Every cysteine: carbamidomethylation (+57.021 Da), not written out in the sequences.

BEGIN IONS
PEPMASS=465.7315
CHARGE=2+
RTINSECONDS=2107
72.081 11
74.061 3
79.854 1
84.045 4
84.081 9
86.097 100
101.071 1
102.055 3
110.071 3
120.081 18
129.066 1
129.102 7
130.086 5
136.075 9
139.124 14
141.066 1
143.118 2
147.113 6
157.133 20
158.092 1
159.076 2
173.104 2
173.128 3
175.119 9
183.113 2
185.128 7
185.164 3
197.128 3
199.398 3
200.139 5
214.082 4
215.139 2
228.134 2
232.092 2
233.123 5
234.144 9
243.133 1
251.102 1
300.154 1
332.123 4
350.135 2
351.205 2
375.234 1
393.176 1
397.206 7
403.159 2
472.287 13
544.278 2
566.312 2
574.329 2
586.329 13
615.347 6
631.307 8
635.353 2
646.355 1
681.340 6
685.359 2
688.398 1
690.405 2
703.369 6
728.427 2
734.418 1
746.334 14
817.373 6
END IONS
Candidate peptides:
1) LADSFYSK: 99%
Formula: C43H63N9O14 | Intensity explained: 60% | Bond coverage: 7 of 7 | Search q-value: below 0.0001 | Species: Schistosoma mansoni | Measured neutral mass: 929.448 Da | Residues the ladder does not order: none
Explained peaks: 147.113: y1 | 234.144: y2 | 397.206: y3 | 544.278: y4 | 631.307: y5 | 746.334: y6 | 817.373: y7 | 185.128: b2 | 300.154: b3 | 129.102: y1-H2O | 130.086: y1-NH3 | 157.133: a2 | 251.102: int(YS) | 332.123: int(DSF-H2O) | 350.135: int(DSF) | 84.081: immonium K-NH3 | 86.097: immonium L/I | 120.081: immonium F | 136.075: immonium Y

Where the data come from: The material is from Schistosoma mansoni. Sample conditions: material: esophageal fragment of adult worm; time: adult, 45 days after mouse infection. Cleaved with trypsin. The instrument in this experiment was Q Exactive HF.